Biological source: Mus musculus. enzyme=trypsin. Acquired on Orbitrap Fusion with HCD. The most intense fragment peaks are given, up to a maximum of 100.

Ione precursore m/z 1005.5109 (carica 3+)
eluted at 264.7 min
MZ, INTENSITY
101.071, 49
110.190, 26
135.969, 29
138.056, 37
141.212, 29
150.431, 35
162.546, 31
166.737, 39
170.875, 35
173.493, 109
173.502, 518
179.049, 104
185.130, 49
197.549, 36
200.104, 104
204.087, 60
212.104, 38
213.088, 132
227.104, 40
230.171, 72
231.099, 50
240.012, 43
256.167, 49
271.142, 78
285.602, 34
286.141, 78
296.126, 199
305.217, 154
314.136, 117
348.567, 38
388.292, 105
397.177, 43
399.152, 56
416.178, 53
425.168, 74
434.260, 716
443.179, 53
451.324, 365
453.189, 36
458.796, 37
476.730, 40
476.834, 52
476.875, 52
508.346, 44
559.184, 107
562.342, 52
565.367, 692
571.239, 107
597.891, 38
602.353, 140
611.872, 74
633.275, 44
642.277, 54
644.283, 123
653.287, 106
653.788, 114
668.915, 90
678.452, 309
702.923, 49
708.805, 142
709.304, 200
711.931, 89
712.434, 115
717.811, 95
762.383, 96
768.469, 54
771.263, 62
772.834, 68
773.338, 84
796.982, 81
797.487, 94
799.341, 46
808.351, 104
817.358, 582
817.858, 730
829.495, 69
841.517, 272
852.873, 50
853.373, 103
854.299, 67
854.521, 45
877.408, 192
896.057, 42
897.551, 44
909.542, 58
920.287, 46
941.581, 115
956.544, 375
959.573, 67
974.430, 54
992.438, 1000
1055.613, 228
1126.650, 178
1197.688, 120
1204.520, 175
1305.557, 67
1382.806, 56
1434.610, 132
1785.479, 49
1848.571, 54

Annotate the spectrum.
451.324 is y1+; 565.367 is y2+; 678.452 is y3+; 841.517 is y4+; 956.544 is y5+; 1055.613 is y6+; 1126.650 is y7+; 1197.688 is y8+; 434.260 is b1+; 602.353 is b3+; 762.383 is b4+; 877.408 is b5+; 992.438 is b6+; 1204.520 is b8+; 1305.557 is b9+; 1434.610 is b10+; 974.430 is b6-H2O+; 185.130 is internal AL; 200.104 is internal QA; 213.088 is internal DP; 231.099 is internal TE; 256.167 is internal AAL; 271.142 is internal QAA; 286.141 is internal AVD; 296.126 is internal PDT-H2O; 314.136 is internal PDT; 443.179 is internal PDTE; 559.184 is internal PAC[+57.0215]DD; 571.239 is internal PDTEQ; 642.277 is internal PDTEQA; 101.071 is imm. Q; 305.217 is cleaved tag

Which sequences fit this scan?
#1 [+304.2071]-EPAC[+57.0215]DDPDTEQAALAAVDYINK[+304.2071] (prob. 90%)

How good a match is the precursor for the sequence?
From the calculated m/z, 1005.5018, an error of +9.0 ppm follows.

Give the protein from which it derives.
Alpha-2-HS-glycoprotein (AHSG, P12763, Bos taurus), residues 29 to 50.

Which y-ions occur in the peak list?
y1, y2, y3, y4, y5, y6, y7 and y8.